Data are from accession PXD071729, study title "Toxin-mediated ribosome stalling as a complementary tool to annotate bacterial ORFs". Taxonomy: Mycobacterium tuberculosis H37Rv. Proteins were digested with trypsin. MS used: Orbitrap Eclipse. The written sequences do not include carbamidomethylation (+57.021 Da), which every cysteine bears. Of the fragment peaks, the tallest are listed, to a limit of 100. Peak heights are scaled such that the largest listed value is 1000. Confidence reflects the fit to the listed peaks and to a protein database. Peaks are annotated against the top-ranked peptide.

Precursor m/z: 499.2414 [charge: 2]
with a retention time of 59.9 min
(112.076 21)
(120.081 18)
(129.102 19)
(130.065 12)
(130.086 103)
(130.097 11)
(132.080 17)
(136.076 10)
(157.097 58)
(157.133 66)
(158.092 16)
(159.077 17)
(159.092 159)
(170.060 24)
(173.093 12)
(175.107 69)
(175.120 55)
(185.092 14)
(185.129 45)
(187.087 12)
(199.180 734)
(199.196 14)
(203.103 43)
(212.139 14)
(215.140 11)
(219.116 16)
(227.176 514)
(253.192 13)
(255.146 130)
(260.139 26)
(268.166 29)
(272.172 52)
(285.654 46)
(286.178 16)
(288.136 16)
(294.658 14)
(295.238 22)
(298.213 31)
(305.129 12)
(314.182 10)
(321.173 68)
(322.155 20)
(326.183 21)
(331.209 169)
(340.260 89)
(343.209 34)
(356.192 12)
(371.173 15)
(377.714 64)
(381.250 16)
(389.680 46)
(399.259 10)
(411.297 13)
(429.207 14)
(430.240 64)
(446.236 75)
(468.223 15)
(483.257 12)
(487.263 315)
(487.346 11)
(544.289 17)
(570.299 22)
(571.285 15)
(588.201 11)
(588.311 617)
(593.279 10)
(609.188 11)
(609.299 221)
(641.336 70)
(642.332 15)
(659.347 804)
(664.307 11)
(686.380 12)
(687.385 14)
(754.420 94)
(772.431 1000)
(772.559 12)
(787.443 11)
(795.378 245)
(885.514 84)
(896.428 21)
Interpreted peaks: 175.120 y1; 331.209 y3; 446.236 y4; 609.299 y5; 795.378 y6; 896.428 y7; 203.103 b2; 158.092 y1-NH3; 314.182 y3-NH3; 429.207 y4-NH3; 389.680 y6-NH3++; 185.092 b2-H2O; 371.173 b3-H2O; 175.107 a2; 136.076 imm. Y; 159.092 imm. W
Proposed peptides:
- TTWYDGVR, almost certain
Modified residues: none
Monoisotopic mass: 996.4665 Da
Mass error: +1.8 ppm
Source protein: [Acyl-carrier-protein] phosphodiesterase PptH (pptH, I6YEE1)
Position in protein: 252-259
Species: Mycobacterium tuberculosis
Precursor neutral mass: 996.468 Da
Order taken from the database: G6-V7
Likely co-fragmented peptide: LLLATGSAPR, 2+, precursor 499.80. Ions: 227.176 b2; 272.172 y2; 340.260 b3; 343.209 y3; 411.297 b4; 430.240 y4; 487.263 y5; 588.311 y6; 659.347 y7; 772.431 y8; 885.514 y9